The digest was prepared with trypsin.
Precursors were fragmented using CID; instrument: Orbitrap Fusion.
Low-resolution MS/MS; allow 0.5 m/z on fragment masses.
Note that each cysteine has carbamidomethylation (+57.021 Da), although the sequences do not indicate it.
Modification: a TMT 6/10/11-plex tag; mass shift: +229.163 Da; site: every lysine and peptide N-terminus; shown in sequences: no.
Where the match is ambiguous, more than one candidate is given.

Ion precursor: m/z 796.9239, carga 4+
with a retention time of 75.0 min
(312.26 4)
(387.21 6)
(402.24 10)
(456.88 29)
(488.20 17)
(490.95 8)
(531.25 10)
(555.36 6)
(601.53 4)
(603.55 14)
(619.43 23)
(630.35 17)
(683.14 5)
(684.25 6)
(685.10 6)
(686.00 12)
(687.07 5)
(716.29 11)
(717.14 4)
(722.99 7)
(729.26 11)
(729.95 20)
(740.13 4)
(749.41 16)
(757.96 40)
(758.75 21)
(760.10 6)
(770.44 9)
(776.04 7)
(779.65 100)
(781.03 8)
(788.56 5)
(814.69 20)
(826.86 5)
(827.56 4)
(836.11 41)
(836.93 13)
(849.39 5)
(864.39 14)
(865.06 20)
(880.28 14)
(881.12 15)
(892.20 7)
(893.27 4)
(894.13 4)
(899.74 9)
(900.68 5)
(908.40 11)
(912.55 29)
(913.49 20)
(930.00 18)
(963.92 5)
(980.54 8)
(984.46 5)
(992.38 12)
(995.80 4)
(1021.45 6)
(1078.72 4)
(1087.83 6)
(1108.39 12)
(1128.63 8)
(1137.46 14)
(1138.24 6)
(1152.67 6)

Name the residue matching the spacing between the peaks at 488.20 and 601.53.
The spacing of 113.33 matches leucine or isoleucine (L/I), whose residue mass is 113.08.

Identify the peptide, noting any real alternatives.
- LLVQFQDEGGQLLGSPFDVPVDITPDR: 99%

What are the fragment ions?
387.21 → y3
488.20 → y4
601.53 → y5
716.29 → y6
912.55 → y8
456.88 → y8++
686.00 → y12++
729.26 → y13++
757.96 → y14++
814.69 → y15++
992.38 → y19++
555.36 → b3
779.65 → b12++
836.11 → b13++
864.39 → b14++
908.40 → b15++
1137.46 → b19++
1078.72 → b18-H2O++
717.14 → y6 isotope
913.49 → y8 isotope

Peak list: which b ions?
b3, b12, b13, b14, b15 and b19.

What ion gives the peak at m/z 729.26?
At m/z 729.26: y13++, corresponding to the last 13 residues (SPFDVPVDITPDR), charge 2+.